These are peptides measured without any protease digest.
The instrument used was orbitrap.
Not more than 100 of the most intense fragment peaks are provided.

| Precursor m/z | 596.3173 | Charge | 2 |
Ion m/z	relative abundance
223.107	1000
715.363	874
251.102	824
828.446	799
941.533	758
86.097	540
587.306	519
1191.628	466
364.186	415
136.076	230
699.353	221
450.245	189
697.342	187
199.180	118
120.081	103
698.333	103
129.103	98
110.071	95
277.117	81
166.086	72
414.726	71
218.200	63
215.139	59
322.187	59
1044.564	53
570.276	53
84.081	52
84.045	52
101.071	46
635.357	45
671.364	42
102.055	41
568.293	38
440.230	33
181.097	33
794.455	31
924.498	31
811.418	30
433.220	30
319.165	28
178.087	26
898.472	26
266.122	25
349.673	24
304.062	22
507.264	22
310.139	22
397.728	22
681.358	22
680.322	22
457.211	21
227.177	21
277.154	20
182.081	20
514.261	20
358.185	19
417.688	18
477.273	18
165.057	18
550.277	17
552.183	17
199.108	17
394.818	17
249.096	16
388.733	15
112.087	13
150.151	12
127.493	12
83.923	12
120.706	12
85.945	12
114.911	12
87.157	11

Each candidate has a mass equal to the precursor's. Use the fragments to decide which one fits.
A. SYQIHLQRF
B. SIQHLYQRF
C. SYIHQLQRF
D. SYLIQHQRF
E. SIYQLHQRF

D (SYLIQHQRF).

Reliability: 0.99
Annotated peaks: 84.045 = Q-NH3 immonium, 86.097 = L/I immonium, 101.071 = Q immonium, 110.071 = H immonium, 112.087 = R-NH3 immonium, 120.081 = F immonium, 136.076 = Y immonium, 166.086 = y1, 199.180 = internal LI-CO, 223.107 = a2, 227.177 = internal LI, 251.102 = b2, 266.122 = internal QH, 277.154 = internal YL, 322.187 = y2, 349.673 = y5-NH3++, 358.185 = y5++, 364.186 = b3, 414.726 = y6++, 433.220 = y3-NH3, 450.245 = y3, 477.273 = b4, 507.264 = internal IQHQ, 570.276 = y4-NH3, 587.306 = y4, 698.333 = y5-NH3, 715.363 = y5, 811.418 = y6-NH3, 828.446 = y6, 924.498 = y7-NH3, 941.533 = y7, 1191.628 = precursor